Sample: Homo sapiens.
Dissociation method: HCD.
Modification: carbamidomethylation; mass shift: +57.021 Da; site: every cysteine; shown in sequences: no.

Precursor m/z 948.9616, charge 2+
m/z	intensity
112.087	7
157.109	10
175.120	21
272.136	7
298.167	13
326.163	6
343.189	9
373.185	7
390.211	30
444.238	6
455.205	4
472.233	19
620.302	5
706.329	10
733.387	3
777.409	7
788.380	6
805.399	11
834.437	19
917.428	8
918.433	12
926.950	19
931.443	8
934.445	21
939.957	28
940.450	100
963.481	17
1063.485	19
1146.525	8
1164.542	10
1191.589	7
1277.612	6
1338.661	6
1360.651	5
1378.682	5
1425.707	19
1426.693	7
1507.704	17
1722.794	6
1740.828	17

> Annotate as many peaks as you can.
ion	m/z
R-NH3 immonium	112.087
y1-H2O	157.109
y1	175.120
y2-NH3	272.136
b2-NH3	326.163
b2	343.189
y3-NH3	373.185
y3	390.211
a3	444.238
b3-NH3	455.205
b3	472.233
y5	620.302
b5	706.329
y6	733.387
a6	777.409
b6-NH3	788.380
b6	805.399
y7	834.437
b7-NH3	917.428
b7	934.445
precursor-H2O 2+	939.957
precursor-NH3 2+	940.450
y8	963.481
b8	1063.485
b9-H2O	1146.525
b9	1164.542
y10	1191.589
b10	1277.612
y11	1338.661
b11-H2O	1360.651
b11	1378.682
y12	1425.707
b12	1507.704
b14	1722.794
y14	1740.828

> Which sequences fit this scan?
RWESFVEETLTETNR
Match probability: 99%

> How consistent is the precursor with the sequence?
The theoretical value, m/z 948.9580, yields a relative error of +3.8 ppm.

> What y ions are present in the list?
y1, y3, y5, y6, y7, y8, y10, y11, y12 and y14.

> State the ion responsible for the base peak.
The ion observed at m/z 940.450 is precursor-NH3 2+. It represents the whole peptide after loss of ammonia.

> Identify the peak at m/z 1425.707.
Peak m/z 1425.707 -> y12: the last 12 residues (SFVEETLTETNR), charge 1+.